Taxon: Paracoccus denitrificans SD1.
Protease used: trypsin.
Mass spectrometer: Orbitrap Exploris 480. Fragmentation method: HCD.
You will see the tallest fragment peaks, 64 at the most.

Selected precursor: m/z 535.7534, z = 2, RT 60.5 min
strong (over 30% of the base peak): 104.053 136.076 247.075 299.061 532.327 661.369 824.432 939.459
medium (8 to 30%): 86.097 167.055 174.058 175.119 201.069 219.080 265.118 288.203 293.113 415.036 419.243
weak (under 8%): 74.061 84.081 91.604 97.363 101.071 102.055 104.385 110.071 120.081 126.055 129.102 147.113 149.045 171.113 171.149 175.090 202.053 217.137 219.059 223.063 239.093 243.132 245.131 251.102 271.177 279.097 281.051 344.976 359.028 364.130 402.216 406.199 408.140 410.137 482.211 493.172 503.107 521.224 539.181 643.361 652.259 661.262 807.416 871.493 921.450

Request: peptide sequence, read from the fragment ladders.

The uncharged mass of the precursor at m/z 535.7534 (2+) is 1069.492 Da.

From a start of water plus a proton (19.018), the y ions read from the C-terminal end:
y1 175.119: +156.101 = R
y2 288.203: +113.084 = L/I
y3 419.243: +131.040 = M
y4 532.327: +113.084 = L/I
y5 661.369: +129.042 = E
y6 824.432: +163.063 = Y
y7 939.459: +115.027 = D
Last y ion to MH+: 131.04 = M

b-ion ladder, read starting at the N-terminus, from a single proton (1.007):
b2 247.075: +246.068 = perhaps D + M (order unknown)
b3 410.137: +163.062 = Y
b4 539.181: +129.044 = E
b5 652.259: +113.078 = L/I
Subtract the last b ion from the whole peptide (MH+, less water): 400.23 = an unassigned stretch

MDYELMIR, calculated mass 1069.494 Da, is the peptide that was matched. The ladders do not distinguish L from I.

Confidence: firm, 99%
Fragment matches:
  104.053 imm. M
  824.432 y6
  939.459 y7
  136.076 imm. Y
  532.327 y4
  247.075 b2
  661.369 y5
  219.080 a2
  175.119 y1
  86.097 imm. L/I
  419.243 y3
  293.113 internal-YE
  265.118 internal-YE-CO
  288.203 y2
  251.102 internal-DY-CO
  410.137 b3
  406.199 internal-YEL
  271.177 y2-NH3
  643.361 y5-H2O
  408.140 internal-DYE
  402.216 y3-NH3
  279.097 internal-DY
  245.131 internal-LM
  921.450 y7-H2O
  102.055 imm. E
  521.224 internal-DYEL
  217.137 internal-LM-CO
  243.132 internal-EL
  539.181 b4
  652.259 b5